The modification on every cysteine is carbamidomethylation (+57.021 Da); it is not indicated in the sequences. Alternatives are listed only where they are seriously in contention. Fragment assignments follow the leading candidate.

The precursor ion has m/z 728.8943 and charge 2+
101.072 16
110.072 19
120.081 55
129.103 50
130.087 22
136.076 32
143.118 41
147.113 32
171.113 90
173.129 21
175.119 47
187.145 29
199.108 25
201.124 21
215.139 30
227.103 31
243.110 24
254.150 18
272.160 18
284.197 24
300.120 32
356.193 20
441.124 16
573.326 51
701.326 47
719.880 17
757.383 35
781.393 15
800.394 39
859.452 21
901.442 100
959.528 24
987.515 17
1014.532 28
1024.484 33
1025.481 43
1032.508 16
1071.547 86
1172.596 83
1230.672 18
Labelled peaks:
* 147.11 = y1 +K
* 573.33 = y5
* 959.53 = y8 +CLL
* 1230.67 = y11 +TGL
* 227.10 = b2 +PE
* 129.10 = y1-H2O
* 130.09 = y1-NH3
* 199.11 = a2
* 719.88 = p-H2O²⁺
Likeliest peptide: PETGLCLLPLTDK - 0.65

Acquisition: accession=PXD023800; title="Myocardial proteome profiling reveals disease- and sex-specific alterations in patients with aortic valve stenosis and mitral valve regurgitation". Biological source: Homo sapiens. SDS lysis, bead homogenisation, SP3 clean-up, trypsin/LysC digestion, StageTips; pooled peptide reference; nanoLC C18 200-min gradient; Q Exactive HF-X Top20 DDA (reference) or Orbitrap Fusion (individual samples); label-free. Experimental condition: run type: pooled QC; method: Q Exactive HF-X, label-free data-dependent acquisition, unfractionated. Cleaved with trypsin. Peptide fragmentation: HCD.